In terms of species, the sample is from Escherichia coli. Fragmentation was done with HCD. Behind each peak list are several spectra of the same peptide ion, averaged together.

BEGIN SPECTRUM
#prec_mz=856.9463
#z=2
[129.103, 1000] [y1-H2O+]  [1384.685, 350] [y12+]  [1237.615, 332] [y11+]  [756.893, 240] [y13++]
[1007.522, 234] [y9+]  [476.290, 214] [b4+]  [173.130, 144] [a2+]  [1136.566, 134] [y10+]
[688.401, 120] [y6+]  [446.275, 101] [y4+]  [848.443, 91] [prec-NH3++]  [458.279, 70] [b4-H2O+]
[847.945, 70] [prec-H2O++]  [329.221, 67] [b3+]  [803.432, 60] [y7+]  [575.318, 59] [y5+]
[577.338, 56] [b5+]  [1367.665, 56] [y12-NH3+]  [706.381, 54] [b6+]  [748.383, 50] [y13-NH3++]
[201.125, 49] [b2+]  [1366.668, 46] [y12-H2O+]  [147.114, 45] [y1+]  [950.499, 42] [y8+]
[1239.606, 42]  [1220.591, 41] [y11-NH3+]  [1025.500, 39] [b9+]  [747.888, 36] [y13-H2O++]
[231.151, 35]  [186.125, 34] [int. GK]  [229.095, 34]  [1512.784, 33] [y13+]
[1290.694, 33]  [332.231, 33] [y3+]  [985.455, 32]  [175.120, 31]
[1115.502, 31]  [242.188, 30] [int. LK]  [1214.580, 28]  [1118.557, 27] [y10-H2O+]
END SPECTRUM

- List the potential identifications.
  SLKFTEGFDIENGKK (confidence 0.99)

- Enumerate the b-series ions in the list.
  b2, b3, b4, b5, b6 and b9.

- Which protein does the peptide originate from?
  Glycerophosphodiester phosphodiesterase, periplasmic (glpQ, P09394), residues 114 to 128.